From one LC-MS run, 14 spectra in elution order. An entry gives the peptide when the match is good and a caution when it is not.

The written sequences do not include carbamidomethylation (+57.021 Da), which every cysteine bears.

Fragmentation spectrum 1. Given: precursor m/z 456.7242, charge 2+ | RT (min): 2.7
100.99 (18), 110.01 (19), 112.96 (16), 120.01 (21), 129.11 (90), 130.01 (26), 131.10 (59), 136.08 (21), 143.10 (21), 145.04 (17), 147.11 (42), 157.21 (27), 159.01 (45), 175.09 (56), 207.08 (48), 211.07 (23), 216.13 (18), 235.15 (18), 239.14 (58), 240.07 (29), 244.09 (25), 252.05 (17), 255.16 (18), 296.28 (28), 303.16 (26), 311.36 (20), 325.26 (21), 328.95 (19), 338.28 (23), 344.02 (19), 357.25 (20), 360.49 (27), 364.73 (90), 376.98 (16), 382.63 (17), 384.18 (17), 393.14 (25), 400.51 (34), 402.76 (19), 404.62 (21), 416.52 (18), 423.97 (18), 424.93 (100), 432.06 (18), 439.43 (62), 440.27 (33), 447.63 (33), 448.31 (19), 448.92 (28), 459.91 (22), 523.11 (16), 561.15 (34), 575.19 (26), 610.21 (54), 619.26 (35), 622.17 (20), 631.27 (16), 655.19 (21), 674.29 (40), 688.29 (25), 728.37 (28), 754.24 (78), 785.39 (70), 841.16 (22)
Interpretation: ASGSSYGGVK (confident, 99%)
Mods: none
Matched intensity: 25%
Organism: Homo sapiens
Order not fixed by the main ion series: Y6-V9
Explained peaks:
- y1-H2O, 129.11
- a2, 131.10
- immonium Y, 136.08
- y1, 147.11
- b2, 159.01
- b3, 216.13
- y3 or b4, 303.16
- precursor-H2O++, 447.63
- y5, 523.11
- y6 or b7, 610.21
- y8, 754.24
- y9, 841.16

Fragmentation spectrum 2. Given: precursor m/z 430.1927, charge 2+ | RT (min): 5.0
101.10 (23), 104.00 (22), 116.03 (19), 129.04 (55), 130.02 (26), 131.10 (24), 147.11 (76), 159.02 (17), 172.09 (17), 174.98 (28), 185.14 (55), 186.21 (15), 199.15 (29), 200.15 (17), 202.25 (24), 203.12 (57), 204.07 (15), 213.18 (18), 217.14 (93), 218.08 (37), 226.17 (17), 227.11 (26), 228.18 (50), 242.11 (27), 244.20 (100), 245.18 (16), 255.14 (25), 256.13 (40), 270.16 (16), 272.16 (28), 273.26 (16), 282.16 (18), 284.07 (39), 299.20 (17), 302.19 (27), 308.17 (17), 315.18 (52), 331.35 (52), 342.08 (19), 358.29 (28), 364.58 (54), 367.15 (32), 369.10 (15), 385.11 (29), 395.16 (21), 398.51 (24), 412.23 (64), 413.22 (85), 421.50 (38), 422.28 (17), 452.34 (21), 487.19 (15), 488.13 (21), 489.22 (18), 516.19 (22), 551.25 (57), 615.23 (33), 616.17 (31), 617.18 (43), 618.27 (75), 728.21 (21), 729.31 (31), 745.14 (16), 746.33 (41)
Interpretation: DQATAEQP (fairly confident, 90%)
Mods: none
Matched intensity: 13%
Organism: Homo sapiens
Order not fixed by the main ion series: D1-A3, T4-A5, E6-Q7
Explained peaks:
- y1, 116.03
- b2-H2O or y2-H2O, 226.17
- b2-NH3 or y2-NH3, 227.11
- y2 or b2, 244.20
- b3, 315.18
- precursor-H2O++, 421.50
- b5, 487.19

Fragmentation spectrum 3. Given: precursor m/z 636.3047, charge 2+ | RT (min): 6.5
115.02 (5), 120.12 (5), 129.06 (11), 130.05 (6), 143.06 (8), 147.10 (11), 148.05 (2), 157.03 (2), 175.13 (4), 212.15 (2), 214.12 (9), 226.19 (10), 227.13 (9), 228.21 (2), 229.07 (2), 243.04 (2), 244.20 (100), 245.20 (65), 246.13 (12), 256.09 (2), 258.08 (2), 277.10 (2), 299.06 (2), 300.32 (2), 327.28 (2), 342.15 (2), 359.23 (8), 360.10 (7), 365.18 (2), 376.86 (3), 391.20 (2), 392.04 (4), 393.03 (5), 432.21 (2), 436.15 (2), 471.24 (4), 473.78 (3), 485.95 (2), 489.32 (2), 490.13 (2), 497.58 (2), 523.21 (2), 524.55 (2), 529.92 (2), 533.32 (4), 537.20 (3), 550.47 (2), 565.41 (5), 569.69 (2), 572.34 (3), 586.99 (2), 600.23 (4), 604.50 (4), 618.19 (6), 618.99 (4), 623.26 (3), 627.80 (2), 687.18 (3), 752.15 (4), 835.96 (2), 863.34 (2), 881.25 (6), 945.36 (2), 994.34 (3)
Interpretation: AAALEEHNAAM[Oxidation]K (fairly confident, 90%)
Mods: oxidation on M11
Matched intensity: 16%
Organism: Homo sapiens
Order not fixed by the main ion series: H7-A9, A10-M11
Explained peaks:
- a2, 115.02
- y1-H2O, 129.06
- b2, 143.06
- y1, 147.10
- b3, 214.12
- b4, 327.28
- y3, 365.18
- y9++, 529.92
- y5-NH3, 533.32
- y10++, 565.41
- y6, 687.18

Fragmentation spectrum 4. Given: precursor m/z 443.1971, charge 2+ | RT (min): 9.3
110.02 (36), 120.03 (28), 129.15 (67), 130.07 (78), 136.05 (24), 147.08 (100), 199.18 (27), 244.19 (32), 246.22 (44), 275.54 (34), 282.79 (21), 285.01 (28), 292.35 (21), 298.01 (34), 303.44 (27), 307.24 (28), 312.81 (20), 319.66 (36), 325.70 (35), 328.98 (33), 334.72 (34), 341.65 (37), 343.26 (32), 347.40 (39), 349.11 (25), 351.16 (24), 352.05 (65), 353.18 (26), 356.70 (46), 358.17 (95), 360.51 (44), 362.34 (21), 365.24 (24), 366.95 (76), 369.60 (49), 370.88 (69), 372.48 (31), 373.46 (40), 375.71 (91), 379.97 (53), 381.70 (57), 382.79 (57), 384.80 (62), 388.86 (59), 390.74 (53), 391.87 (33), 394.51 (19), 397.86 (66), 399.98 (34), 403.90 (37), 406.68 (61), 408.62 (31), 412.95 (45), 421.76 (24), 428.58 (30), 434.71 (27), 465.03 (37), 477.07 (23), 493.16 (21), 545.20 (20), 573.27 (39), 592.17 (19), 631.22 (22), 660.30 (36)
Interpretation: ENNM[Oxidation]HPK (tentative, 45%); HM[Oxidation]SEHTK (doubtful, 5%)
Another sequence also explains some of the peaks.
Explained peaks (top candidate):
- immonium H, 110.02
- y1-H2O, 129.15
- y1, 147.08
- y2 or b2, 244.19
- b3, 358.17

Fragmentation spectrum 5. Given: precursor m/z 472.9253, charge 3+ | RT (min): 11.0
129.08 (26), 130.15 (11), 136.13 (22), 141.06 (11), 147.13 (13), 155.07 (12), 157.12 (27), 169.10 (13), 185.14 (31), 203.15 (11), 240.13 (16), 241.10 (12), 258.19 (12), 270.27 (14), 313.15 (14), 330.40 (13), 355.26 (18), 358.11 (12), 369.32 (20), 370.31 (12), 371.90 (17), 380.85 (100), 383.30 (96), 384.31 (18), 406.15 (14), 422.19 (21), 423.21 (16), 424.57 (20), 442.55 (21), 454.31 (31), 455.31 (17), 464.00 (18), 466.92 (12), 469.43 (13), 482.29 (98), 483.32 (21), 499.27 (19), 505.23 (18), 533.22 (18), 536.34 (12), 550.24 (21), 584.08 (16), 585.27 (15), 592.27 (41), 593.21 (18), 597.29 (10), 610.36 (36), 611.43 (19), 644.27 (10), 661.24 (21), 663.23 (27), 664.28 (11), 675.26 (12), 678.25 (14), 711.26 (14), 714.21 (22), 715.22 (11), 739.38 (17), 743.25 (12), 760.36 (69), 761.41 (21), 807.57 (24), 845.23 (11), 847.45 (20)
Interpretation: RLLVQEQQM[Oxidation]QK (confident, 99%)
Mods: oxidation on M9
Matched intensity: 34%
Organism: Homo sapiens
Order not fixed by the main ion series: R1-L2, M9-Q10
Explained peaks:
- a1 or y1-H2O, 129.08
- y1, 147.13
- b2, 270.27
- a3, 355.26
- b3, 383.30
- b3 iso1, 384.31
- y3, 422.19
- a4, 454.31
- b4, 482.29
- b4 iso1, 483.32
- y4-NH3, 533.22
- y4, 550.24
- b5, 610.36
- b5 iso1, 611.43
- y5, 678.25
- b6, 739.38

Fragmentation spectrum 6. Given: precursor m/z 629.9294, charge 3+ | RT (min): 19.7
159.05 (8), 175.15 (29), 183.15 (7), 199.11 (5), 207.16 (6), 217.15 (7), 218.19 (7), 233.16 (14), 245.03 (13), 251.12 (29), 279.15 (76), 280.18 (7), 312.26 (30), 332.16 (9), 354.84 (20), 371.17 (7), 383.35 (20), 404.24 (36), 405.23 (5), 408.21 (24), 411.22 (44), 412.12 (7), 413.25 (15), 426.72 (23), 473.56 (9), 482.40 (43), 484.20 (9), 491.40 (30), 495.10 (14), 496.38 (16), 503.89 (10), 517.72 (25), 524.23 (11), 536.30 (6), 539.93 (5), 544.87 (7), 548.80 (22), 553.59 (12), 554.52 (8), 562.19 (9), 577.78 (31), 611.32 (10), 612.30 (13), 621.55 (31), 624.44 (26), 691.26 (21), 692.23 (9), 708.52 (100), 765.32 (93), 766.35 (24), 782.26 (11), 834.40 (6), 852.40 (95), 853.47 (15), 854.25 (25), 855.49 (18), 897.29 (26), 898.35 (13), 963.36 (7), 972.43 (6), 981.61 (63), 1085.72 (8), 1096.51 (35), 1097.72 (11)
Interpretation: RYSEMDDHYECLNR (confident, 99%)
Mods: only the fixed ones
Matched intensity: 24%
Organism: Homo sapiens
Order not fixed by the main ion series: R1-E4, C11-N13
Explained peaks:
- y1, 175.15
- y7++ or b11+++, 496.38
- b8++, 517.72
- b4, 536.30
- y8-H2O++, 544.87
- y8++, 553.59
- y4, 562.19
- y9++, 611.32
- y5, 691.26
- y5 iso1, 692.23
- b6-NH3, 765.32
- b6-NH3 iso1, 766.35
- b6, 782.26
- y6, 854.25
- b7, 897.29
- b7 iso1, 898.35

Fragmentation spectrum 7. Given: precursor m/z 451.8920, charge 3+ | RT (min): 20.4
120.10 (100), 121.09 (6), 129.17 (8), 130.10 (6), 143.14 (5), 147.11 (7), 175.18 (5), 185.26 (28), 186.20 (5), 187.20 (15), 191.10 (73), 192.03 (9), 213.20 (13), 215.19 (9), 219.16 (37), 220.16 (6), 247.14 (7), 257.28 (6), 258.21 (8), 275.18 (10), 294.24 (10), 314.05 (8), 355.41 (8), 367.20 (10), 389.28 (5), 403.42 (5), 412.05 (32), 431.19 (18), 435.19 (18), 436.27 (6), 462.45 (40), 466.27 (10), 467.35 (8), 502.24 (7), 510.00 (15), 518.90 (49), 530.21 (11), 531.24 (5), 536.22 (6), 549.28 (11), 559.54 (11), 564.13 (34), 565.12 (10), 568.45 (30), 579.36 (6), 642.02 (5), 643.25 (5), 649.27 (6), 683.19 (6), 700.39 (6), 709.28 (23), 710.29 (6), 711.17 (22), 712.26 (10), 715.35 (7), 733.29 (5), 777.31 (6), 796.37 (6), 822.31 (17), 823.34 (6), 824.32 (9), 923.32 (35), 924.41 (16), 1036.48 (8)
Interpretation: RYDEFLVHM[Oxidation]K (confident, 99%)
Mods: oxidation on M9
Matched intensity: 39%
Organism: Homo sapiens
Order not fixed by the main ion series: R1-D3
Explained peaks:
- immonium F, 120.10
- y1, 147.11
- y5+++, 215.19
- y2, 294.24
- y3, 431.19
- b3, 435.19
- b3 iso1, 436.27
- b7++, 462.45
- y4, 530.21
- y4 iso1, 531.24
- a4, 536.22
- b4, 564.13
- b4 iso1, 565.12
- y5, 643.25
- b5, 711.17
- b5 iso1, 712.26
- b6, 824.32
- b7, 923.32
- b7 iso1, 924.41

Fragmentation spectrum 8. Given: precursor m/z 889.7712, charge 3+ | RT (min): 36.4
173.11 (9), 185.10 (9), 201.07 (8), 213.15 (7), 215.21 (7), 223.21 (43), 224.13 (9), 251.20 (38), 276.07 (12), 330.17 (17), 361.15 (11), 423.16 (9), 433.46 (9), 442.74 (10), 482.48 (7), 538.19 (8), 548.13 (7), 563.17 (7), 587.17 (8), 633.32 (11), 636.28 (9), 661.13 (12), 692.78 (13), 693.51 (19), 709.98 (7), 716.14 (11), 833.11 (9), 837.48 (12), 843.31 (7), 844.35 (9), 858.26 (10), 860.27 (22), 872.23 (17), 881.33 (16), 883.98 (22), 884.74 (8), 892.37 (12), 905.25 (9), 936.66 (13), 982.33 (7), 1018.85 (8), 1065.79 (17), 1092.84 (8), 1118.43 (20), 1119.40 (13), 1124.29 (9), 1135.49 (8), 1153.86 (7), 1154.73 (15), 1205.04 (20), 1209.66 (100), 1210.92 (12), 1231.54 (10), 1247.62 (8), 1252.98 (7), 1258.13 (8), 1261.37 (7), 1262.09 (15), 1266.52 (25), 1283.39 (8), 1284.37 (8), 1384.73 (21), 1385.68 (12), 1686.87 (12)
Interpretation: HIGDDGSNSVATEPWLRPGTSETLK (fairly confident, 90%)
Mods: none
Matched intensity: 29%
Organism: Homo sapiens
Order not fixed by the main ion series: G3-D4, G6-N8, S9-V10, A11-E13, P14-E22
Explained peaks:
- a2, 223.21
- b2, 251.20
- y3, 361.15
- b4, 423.16
- b5, 538.19
- b13-H2O++, 633.32
- y12++, 692.78
- y15++, 843.31
- y24+++, 844.35
- y17++, 936.66
- b10, 982.33
- y20++, 1065.79
- b23++, 1205.04
- b24++, 1261.37
- b13, 1283.39
- y12, 1384.73
- y12 iso1, 1385.68

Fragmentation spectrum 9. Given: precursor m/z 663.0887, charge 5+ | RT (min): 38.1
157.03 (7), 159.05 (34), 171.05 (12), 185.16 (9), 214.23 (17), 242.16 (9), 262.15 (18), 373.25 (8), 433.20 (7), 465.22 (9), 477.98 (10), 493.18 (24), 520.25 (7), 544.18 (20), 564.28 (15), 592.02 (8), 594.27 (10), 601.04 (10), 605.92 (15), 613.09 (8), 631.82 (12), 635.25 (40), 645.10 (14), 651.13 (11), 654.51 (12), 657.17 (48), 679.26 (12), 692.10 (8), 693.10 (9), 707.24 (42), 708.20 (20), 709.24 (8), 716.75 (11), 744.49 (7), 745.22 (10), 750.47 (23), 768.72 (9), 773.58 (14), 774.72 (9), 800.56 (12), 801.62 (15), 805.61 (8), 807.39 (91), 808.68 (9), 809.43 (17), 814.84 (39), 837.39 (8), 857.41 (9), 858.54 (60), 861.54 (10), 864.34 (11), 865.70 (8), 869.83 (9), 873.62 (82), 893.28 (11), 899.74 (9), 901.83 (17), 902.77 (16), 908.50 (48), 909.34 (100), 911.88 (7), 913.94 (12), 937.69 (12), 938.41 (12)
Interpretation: RDSGQYWPSIYHTMASPCSAMAYHHDSR (fairly confident, 90%)
Mods: only the fixed ones
Matched intensity: 21%
Organism: Homo sapiens
Order not fixed by the main ion series: R1-Q5, P8-Y23, H24-D26, S27-R28
Explained peaks:
- y1-H2O, 157.03
- immonium W, 159.05
- y2, 262.15
- b5, 544.18
- y5, 651.13
- b6, 707.24
- b6 iso1, 708.20
- y21+++, 807.39
- b7, 893.28

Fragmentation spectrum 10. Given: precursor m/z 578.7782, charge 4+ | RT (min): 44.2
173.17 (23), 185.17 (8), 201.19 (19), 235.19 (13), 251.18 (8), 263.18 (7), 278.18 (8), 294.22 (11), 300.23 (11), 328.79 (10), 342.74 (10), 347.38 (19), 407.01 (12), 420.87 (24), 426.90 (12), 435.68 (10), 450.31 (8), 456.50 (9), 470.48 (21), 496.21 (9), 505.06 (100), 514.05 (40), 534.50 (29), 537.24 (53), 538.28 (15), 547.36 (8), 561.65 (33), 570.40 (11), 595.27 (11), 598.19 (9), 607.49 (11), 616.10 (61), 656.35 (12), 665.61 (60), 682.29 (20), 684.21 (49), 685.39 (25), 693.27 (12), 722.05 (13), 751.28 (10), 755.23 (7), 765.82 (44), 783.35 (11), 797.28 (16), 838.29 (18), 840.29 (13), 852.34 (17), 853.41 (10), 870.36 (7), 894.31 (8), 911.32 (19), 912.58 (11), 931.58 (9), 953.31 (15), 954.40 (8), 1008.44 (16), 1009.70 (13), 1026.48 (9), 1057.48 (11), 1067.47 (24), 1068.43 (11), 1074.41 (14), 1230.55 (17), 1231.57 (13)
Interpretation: no reliable match

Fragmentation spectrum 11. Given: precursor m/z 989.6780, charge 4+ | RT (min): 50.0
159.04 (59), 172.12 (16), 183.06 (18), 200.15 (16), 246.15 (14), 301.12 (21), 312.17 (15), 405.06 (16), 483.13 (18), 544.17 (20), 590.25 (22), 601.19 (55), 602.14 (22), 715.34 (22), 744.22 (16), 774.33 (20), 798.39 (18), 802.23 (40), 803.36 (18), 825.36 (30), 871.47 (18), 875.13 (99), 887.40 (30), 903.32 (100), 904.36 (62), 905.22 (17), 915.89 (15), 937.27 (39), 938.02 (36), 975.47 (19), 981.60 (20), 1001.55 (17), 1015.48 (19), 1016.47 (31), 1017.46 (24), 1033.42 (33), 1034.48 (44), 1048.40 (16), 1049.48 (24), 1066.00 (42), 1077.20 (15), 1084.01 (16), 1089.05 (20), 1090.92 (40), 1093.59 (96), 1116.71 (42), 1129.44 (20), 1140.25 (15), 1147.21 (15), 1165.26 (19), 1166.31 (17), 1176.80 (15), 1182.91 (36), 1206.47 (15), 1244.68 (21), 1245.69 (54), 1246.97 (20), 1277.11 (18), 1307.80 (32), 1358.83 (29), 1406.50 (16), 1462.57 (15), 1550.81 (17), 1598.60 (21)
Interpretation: QAEGNFDPSCCFTIYHGNHM[Oxidation]ESLDLITSNPEEAR (fairly confident, 90%)
Mods: oxidation on M20
Matched intensity: 35%
Organism: Homo sapiens
Order not fixed by the main ion series: Q1-A2, E3-P8, S9-I14, Y15-L23, P30-E32, A33-R34
Explained peaks:
- a2, 172.12
- b2-NH3, 183.06
- b2, 200.15
- y2, 246.15
- a3 or y5++, 301.12
- b3-NH3, 312.17
- b5-NH3, 483.13
- y5, 601.19
- y5 iso1, 602.14
- y6, 715.34
- b7-H2O, 744.22
- y7, 802.23
- y7 iso1, 803.36
- y8, 903.32
- y8 iso1, 904.36
- y9, 1016.47
- y9 iso1, 1017.46
- y26+++, 1033.42
- y10, 1129.44
- y20++, 1165.26
- b20-H2O++, 1182.91
- y11, 1244.68

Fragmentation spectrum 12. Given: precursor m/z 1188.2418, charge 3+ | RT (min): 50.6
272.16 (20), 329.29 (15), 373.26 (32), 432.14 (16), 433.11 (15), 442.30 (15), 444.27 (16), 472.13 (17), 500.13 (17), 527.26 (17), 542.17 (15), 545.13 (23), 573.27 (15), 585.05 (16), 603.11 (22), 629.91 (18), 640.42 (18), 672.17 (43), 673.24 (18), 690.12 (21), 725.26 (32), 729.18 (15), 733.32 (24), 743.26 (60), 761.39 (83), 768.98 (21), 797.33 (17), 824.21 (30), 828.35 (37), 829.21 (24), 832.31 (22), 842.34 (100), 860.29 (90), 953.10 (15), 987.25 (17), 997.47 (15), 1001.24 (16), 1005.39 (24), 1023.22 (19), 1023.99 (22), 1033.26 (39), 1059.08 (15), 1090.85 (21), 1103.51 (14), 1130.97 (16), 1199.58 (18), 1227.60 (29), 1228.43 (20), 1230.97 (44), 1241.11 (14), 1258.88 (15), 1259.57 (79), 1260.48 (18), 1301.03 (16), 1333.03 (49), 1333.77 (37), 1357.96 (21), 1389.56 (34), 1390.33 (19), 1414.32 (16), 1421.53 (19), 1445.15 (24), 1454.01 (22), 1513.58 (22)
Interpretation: LDDNSIQLFGPGIQPHHCDLTNM[Oxidation]DGVVTVTPR (fairly confident, 90%)
Mods: oxidation on M23
Matched intensity: 30%
Organism: Homo sapiens
Order not fixed by the main ion series: L1-S5, I6-Q7, P11-Q14, P15-D24, G25-V26, P31-R32
Explained peaks:
- y2, 272.16
- y3, 373.26
- y4, 472.13
- b5, 545.13
- y5, 573.27
- y6, 672.17
- y6 iso1, 673.24
- y8, 828.35
- y8 iso1, 829.21
- b27+++, 997.47
- y18++, 1033.26
- b10, 1103.51
- y22++, 1230.97
- y23++, 1259.57
- y24++, 1333.03
- y25++, 1389.56

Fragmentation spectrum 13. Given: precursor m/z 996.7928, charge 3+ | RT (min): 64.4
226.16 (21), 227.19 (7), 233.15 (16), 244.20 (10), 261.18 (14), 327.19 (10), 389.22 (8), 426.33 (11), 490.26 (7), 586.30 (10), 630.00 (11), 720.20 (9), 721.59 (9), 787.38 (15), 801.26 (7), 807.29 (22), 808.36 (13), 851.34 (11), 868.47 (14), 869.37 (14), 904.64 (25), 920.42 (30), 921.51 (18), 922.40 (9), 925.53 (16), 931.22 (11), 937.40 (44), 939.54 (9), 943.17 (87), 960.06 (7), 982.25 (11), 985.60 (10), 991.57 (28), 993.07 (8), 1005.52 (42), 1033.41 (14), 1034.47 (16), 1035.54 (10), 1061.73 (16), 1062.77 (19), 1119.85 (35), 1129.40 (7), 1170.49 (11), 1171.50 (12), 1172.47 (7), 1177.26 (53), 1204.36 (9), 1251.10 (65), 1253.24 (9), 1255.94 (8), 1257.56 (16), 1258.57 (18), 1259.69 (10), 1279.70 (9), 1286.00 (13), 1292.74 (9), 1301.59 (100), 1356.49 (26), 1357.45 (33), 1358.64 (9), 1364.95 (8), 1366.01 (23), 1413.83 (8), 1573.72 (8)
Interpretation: YPQTFDDICLYSEVSHLLSHCTFR (confident, 99%)
Mods: only the fixed ones
Matched intensity: 22%
Organism: Homo sapiens
Order not fixed by the main ion series: Y1-P2, F5-D7, I8-L10, S12-E13, H20-R24
Explained peaks:
- a2, 233.15
- b2, 261.18
- b3, 389.22
- b4, 490.26
- y5, 720.20
- y13++, 787.38
- y6, 807.29
- y6 iso1, 808.36
- y14++, 868.47
- y7, 920.42
- y7 iso1, 921.51
- y8, 1033.41
- y17++, 1061.73
- y9, 1170.49
- y10, 1257.56
- y11, 1356.49
- y22++, 1364.95

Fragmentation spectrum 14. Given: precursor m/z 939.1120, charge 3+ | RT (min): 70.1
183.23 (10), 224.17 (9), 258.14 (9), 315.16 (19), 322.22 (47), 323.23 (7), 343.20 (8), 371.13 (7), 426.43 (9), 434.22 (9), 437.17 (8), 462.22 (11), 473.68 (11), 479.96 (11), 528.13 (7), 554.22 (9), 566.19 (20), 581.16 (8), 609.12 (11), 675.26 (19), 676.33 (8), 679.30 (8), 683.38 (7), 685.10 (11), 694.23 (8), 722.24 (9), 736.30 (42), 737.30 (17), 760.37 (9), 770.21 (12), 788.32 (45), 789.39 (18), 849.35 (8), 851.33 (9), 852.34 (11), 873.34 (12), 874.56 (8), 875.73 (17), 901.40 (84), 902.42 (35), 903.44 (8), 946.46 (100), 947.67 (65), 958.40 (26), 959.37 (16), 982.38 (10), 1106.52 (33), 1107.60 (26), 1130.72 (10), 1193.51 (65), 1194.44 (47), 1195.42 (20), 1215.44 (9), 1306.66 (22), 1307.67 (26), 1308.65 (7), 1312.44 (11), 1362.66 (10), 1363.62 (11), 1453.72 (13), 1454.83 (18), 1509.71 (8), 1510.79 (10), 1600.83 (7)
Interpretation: HSTSDFLIGPCFFLSCPIGIEDFR (confident, 99%)
Mods: only the fixed ones
Matched intensity: 65%
Organism: Homo sapiens
Order not fixed by the main ion series: H1-D5, P10-C11, F23-R24
Explained peaks:
- y2, 322.22
- y3, 437.17
- y8++, 473.68
- b9++, 479.96
- b5, 528.13
- y4, 566.19
- b6, 675.26
- b6 iso1, 676.33
- y5, 679.30
- y6, 736.30
- y6 iso1, 737.30
- a7, 760.37
- b7, 788.32
- b7 iso1, 789.39
- y7, 849.35
- b8, 901.40
- b8 iso1, 902.42
- y8, 946.46
- b9, 958.40
- b9 iso1, 959.37
- y9, 1106.52
- y9 iso1, 1107.60
- y10, 1193.51
- y10 iso1, 1194.44
- b11, 1215.44
- y11, 1306.66
- b12, 1362.66
- y12, 1453.72
- b13, 1509.71
- y13, 1600.83

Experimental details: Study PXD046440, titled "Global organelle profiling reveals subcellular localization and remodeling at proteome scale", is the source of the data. The study covers Homo sapiens and Human coronavirus OC43. The study maps the subcellular location of human proteins by immuno-capture of organelles and subcellular structures from HEK293 cells carrying CRISPR-introduced endogenous tags, followed by mass spectrometry. It also profiles how protein localization changes after infection with coronavirus OC43. A centrifugation-based nuclear/organelle/cytosol fractionation complements the immunoprecipitations. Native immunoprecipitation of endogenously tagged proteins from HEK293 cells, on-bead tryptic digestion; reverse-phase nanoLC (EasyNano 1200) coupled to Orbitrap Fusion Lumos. The sample: strain: HEK293; material: cells. Enzyme: trypsin. Instrument: Orbitrap Fusion Lumos; fragmentation: HCD. Fragment m/z values are accurate only to about 0.5.